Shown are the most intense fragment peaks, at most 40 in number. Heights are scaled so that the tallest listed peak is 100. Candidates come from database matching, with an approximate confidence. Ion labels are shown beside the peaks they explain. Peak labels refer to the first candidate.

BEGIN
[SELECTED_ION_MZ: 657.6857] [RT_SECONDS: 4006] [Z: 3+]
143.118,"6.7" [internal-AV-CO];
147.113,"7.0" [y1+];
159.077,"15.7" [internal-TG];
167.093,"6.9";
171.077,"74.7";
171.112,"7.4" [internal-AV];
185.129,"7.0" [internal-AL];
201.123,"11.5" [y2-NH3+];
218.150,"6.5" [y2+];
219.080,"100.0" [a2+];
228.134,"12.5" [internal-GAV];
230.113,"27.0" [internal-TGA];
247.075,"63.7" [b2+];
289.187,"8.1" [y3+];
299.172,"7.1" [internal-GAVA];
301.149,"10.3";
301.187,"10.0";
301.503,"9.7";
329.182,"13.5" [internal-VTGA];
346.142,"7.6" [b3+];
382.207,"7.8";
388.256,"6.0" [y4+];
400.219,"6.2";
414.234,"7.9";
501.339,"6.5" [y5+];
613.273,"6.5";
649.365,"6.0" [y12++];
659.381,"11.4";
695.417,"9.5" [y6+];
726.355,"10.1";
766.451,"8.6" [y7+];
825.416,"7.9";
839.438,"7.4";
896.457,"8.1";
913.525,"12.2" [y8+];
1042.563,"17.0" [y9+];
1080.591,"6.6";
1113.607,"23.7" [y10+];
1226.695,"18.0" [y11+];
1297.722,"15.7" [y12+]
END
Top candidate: DMVTGAVALAEFAH[+57.0215]IVAAK
Probability correct: 90%
Competing matches: n/a
Modified residues: carbamidomethylation on H14 | Calculated mass: 1970.0295 Da | Mass error: +2.9 ppm | Share of listed intensity explained: 69% | Bond coverage: 14 of 18 | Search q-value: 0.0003 | Protein: Fructose-bisphosphate aldolase (fbaA, A0ABY6I8X1) | Residues: 67-85 | Observed mass: 1970.035 Da

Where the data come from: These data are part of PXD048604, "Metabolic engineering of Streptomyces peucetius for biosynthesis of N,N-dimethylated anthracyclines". This sample is of Streptomyces peucetius subsp. caesius origin. Digestion protease: trypsin. MS/MS on Q Exactive HF, fragmentation by HCD.